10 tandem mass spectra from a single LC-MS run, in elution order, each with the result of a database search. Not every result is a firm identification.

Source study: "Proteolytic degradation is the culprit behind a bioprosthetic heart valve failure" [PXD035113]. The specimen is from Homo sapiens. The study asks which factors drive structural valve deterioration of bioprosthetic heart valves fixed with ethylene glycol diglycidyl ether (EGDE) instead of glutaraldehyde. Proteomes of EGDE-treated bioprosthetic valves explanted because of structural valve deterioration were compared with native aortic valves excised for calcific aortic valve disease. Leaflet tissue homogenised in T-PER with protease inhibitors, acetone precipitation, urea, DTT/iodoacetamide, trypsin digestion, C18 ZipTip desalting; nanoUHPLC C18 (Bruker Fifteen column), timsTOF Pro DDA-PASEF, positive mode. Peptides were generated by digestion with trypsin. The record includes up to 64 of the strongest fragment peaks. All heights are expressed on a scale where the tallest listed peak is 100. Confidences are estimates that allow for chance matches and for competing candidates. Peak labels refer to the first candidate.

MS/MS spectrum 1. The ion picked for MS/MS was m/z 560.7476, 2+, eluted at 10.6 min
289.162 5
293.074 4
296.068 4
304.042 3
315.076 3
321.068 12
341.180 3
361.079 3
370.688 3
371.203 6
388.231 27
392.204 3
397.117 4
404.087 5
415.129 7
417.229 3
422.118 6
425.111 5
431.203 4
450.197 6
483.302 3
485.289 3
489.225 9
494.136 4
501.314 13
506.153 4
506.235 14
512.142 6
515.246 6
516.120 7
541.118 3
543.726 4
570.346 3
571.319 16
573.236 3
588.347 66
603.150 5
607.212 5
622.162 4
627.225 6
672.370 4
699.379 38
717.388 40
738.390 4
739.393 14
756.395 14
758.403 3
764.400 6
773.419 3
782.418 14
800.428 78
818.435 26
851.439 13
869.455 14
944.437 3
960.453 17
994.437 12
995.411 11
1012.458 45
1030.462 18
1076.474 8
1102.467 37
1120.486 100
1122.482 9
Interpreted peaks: [(289.162, "y2 +NR"), (388.231, "y3 +V"), (501.314, "y4 +L"), (588.347, "y5 +S"), (699.379, "y6 +E(-18.01)"), (800.428, "y7 +T"), (960.453, "y8 +C(+57.02)"), (321.068, "b2 +C(+57.02)C(+57.02)"), (422.118, "b3 +T"), (371.203, "y3-NH3"), (483.302, "y4-H2O"), (571.319, "y5-NH3"), (782.418, "y7-H2O"), (392.204, "y7-NH3++"), (293.074, "a2"), (1120.486, "parent")]
Interpretation: C(+57.02)C(+57.02)TE(-18.01)SLVNR (leaning, 65%); else C(+57.02)C(+57.02)T(-18.01)ESLVNR (doubtful, 25%)
The peaks do not settle the modification site.

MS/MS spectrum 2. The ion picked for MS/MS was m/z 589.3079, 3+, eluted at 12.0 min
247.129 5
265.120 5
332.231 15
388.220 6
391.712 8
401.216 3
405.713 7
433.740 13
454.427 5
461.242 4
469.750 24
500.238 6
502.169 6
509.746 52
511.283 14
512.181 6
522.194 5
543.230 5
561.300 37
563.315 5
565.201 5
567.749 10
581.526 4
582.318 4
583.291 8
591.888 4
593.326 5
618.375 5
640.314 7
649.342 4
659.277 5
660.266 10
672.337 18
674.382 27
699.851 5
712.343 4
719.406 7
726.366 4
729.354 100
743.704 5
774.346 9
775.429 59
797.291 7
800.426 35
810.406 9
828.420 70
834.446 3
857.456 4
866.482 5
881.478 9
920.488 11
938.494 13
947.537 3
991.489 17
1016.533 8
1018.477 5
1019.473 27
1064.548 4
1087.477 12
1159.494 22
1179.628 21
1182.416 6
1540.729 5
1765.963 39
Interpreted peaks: [(332.231, "y2 +K(+57.02)K"), (561.300, "y4 +ND"), (674.382, "y5 +L"), (775.429, "y6 +T"), (388.220, "y6++"), (938.494, "y7 +Y"), (469.750, "y7++"), (672.337, "b6"), (729.354, "b7 +G"), (828.420, "b8 +V"), (991.489, "b9 +Y"), (810.406, "b14++"), (920.488, "y7-H2O"), (461.242, "y7-NH3++"), (405.713, "b8-H2O++"), (800.426, "a8"), (265.120, "internal YT")]
Interpretation: LRTEGDGVYTLNDK(+57.02)K (leaning, 70%); else other (doubtful, 30%)

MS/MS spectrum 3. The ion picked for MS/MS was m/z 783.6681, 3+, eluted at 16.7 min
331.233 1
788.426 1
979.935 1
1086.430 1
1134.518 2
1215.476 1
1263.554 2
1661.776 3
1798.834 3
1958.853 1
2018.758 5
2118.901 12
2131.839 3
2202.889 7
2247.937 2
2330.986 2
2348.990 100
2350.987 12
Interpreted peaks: [(331.233, "y3 +LAK"), (788.426, "y7"), (1134.518, "y10 +C(+57.02)AD"), (1263.554, "y11 +E"), (1661.776, "y15"), (1798.834, "y16 +H"), (1958.853, "y17 +C(+57.02)"), (979.935, "y17++"), (2118.901, "y18 +C(+57.02)"), (2247.937, "y19 +E"), (1086.430, "b9"), (1215.476, "b10 +E"), (2018.758, "b17"), (2131.839, "b18 +L"), (2202.889, "b19 +A"), (2348.990, "parent")]
Interpretation: TEC(+57.02)C(+57.02)HGDLLEC(+57.02)ADDRADLAK (confident, 99%)
Protein match: Albumin (ALB, P02768)

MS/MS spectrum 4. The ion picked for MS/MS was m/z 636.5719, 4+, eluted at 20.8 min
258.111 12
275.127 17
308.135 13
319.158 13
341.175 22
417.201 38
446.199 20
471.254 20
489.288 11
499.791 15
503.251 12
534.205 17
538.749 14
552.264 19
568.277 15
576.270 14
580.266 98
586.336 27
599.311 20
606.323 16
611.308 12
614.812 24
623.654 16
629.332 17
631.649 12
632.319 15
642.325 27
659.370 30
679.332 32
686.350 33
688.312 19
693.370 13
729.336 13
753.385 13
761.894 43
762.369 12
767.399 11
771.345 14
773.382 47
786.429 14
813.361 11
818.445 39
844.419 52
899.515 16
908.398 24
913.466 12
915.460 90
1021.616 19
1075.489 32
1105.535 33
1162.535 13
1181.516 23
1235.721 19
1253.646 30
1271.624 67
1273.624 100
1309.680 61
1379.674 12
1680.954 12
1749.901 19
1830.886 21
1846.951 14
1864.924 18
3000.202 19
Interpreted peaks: [(659.370, "y6"), (1309.680, "y11"), (761.894, "y13++ +NV"), (818.445, "y14++ +L"), (1864.924, "y16 +NN(+0.98)"), (275.127, "b2 +HH"), (417.201, "b4 +AA"), (580.266, "b5 +Y"), (679.332, "b6 +V"), (908.398, "b8 +NN(+0.98)"), (568.277, "b10++ +LN"), (753.385, "y13-NH3++"), (1846.951, "y16-H2O"), (446.199, "b8-NH3++"), (632.319, "parent-NH3++++")]
Interpretation: HHAAYVNN(+0.98)LNVTEEKYQEALAK (tentative, 50%); else HHAAYVN(+0.98)NLNVTEEKYQEALAK (doubtful, 30%); else HHAAYVNNLNVTEEKYQEALAK isolated at M+1 (doubtful, 5%)
Protein match: Superoxide dismutase [Mn], mitochondrial (SOD2, P04179)

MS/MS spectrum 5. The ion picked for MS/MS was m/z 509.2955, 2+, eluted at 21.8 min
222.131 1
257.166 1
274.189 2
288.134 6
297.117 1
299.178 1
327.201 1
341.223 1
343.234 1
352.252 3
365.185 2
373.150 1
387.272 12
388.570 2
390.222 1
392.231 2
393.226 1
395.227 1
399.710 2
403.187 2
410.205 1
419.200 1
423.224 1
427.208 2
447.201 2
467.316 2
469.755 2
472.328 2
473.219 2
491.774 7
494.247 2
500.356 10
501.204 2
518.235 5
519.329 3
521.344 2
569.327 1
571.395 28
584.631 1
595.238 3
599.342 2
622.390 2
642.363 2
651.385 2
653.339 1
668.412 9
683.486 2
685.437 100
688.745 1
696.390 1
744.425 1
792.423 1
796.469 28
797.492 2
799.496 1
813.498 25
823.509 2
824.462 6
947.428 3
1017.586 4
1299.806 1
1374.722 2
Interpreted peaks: [(274.189, "y2 +VR"), (387.272, "y3 +L"), (500.356, "y4 +L"), (571.395, "y5 +A"), (685.437, "y6 +N"), (813.498, "y7 +Q"), (447.201, "b3 +(+57.02)-FQN"), (518.235, "b4 +A"), (668.412, "y6-NH3"), (796.469, "y7-NH3"), (501.204, "b4-NH3"), (419.200, "a3"), (1017.586, "parent")]
Interpretation: (+57.02)-FQNALLVR (tentative, 45%); else (+57.02)-FQNALIVR (tentative, 45%)
Leucine and isoleucine cannot be told apart here.

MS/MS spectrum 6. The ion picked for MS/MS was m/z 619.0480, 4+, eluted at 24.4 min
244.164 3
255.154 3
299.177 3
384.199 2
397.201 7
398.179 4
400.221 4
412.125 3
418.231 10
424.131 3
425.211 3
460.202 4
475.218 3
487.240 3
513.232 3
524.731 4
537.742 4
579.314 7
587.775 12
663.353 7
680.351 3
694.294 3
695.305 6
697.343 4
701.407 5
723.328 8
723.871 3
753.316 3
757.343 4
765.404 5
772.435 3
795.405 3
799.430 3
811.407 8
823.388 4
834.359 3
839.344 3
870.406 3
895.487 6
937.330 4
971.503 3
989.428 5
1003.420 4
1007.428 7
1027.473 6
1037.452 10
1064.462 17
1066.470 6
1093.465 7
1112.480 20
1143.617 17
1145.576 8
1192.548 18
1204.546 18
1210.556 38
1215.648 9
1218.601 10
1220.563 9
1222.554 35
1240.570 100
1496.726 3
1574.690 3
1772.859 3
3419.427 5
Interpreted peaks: [(244.164, "y2 +PK"), (701.407, "y6"), (772.435, "y7 +A"), (579.314, "y11++"), (1027.473, "y18++"), (694.294, "b11++")]
Interpretation: (+57.02)-YKAAFTEC(+57.02)C(+57.02)QAADKAAC(+57.02)LLPK (doubtful, 20%); else YK(+57.02)AAFTEC(+57.02)C(+57.02)QAADKAAC(+57.02)LLPK (doubtful, 5%); else YKAAFTEC(+57.02)C(+57.02)QAADK(+57.02)AAC(+57.02)LLPK (doubtful, 5%); else other (leaning, 70%)
The peaks do not settle the modification site.

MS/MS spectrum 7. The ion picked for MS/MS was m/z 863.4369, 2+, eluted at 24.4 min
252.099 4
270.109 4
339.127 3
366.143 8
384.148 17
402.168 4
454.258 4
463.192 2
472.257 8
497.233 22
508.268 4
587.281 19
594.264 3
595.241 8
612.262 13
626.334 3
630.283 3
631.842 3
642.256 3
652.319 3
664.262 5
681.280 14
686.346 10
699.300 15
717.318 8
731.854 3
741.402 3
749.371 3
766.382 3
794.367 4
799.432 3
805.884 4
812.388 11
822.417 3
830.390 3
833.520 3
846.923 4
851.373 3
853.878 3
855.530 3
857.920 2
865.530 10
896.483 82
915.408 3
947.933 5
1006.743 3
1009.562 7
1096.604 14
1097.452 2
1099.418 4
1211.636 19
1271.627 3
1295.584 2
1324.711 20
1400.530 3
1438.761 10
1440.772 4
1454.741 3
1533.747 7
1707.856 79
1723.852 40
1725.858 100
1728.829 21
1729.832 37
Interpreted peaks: [(472.257, "y4"), (587.281, "y5 +D"), (686.346, "y6 +V"), (799.432, "y7 +L"), (896.483, "y8 +P"), (1009.562, "y9 +L"), (1096.604, "y10 +S"), (1211.636, "y11 +D"), (1324.711, "y12 +L"), (1438.761, "y13 +N"), (402.168, "b3 +E(+57.02)TN"), (630.283, "b5 +LD"), (717.318, "b6 +S"), (830.390, "b7 +L"), (270.109, "b2-H2O"), (384.148, "b3-H2O"), (497.233, "b4-H2O"), (612.262, "b5-H2O"), (699.300, "b6-H2O"), (812.388, "b7-H2O")]
Interpretation: E(+57.02)TNLDSLPLVDTHSK (tentative, 40%); else (+57.02)-ETNLDSLPLVDTHSK (doubtful, 25%); else other (doubtful, 35%)
The peaks do not settle the modification site.

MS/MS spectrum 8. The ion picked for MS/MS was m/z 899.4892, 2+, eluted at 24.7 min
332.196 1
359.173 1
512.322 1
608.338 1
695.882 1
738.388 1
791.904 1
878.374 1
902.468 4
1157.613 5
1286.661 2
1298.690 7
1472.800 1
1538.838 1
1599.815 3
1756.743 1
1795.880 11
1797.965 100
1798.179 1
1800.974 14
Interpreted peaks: [(608.338, "y6"), (1157.613, "y11"), (1286.661, "y12 +E"), (1599.815, "y15 +QGK"), (512.322, "b5"), (695.882, "b13++"), (791.904, "y15-NH3++"), (1797.965, "parent")]
Interpretation: VVQGKEPAHLMSLFGGK (fairly confident, 90%)

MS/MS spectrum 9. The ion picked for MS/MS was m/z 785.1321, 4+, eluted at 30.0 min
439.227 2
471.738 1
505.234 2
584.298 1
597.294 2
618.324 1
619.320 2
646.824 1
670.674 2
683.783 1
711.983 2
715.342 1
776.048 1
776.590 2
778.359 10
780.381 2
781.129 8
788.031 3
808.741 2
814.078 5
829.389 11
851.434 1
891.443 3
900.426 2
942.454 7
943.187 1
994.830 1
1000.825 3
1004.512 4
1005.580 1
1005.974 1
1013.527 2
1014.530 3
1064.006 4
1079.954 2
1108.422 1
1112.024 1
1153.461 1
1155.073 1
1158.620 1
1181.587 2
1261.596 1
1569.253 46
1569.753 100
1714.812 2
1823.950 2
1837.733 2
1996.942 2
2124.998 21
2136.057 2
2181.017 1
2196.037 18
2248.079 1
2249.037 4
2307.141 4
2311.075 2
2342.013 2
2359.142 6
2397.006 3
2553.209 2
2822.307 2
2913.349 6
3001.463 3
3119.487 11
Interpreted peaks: [(505.234, "y4"), (618.324, "y5 +L"), (778.359, "y6 +C(+57.02)"), (891.443, "y7 +L"), (1004.512, "y8 +L"), (1005.974, "y16++"), (2124.998, "y17 +N"), (2196.037, "y18 +A"), (1155.073, "y19++ +L"), (900.426, "y22+++ +FEN"), (2913.349, "y24 +TI"), (1000.825, "y25+++ +S"), (439.227, "b4"), (715.342, "b6 +FE"), (829.389, "b7 +N"), (942.454, "b8 +L"), (471.738, "b8++"), (619.320, "b11-H2O++"), (1569.253, "parent++"), (1569.753, "parent++ 13C")]
Interpretation: HSTIFENLANKADRDQ(+0.98)YELLC(+57.02)LDNTR (tentative, 55%); else HSTIFENLAN(+0.98)KADRDQYELLC(+57.02)LDNTR (doubtful, 35%); else other (doubtful, 10%)
The peaks do not settle the modification site.
Protein match: Serotransferrin (TF, P02787)

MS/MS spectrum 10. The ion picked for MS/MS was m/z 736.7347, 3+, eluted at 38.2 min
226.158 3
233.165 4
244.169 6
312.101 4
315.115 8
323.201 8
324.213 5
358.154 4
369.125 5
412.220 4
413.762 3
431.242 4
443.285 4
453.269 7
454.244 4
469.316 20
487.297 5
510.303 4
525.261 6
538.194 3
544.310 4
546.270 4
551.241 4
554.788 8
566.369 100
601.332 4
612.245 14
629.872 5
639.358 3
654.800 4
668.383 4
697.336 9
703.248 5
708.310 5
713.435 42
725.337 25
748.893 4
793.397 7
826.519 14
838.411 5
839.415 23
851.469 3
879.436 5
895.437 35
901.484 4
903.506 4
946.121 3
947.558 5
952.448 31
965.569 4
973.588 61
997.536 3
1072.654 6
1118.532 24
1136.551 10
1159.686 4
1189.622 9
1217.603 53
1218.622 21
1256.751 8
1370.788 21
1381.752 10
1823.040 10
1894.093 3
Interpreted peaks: [(244.169, "y2 +PK"), (469.316, "y4 +PK"), (566.369, "y5 +P"), (713.435, "y6 +F"), (826.519, "y7 +L"), (413.762, "y7++"), (973.588, "y8 +F"), (487.297, "y8++"), (1072.654, "y9 +V"), (1159.686, "y10 +S"), (1256.751, "y11 +P"), (1370.788, "y13 +GG"), (1823.040, "y17"), (1894.093, "y18 +A"), (947.558, "y18++"), (315.115, "b2 +(+57.02)-C(+57.02)P"), (612.245, "b5 +APE"), (725.337, "b6 +L"), (838.411, "b7 +L"), (895.437, "b8 +G"), (952.448, "b9 +G"), (1136.551, "b11 +PS"), (903.506, "y17-NH3++"), (1118.532, "b11-H2O"), (1217.603, "b12-H2O"), (358.154, "a3"), (697.336, "a6"), (453.269, "internal PELL"), (544.310, "internal PSVFL")]
Interpretation: (+57.02)-C(+57.02)PAPELLGGPSVFLFPPKPK (leaning, 65%); else other (doubtful, 35%)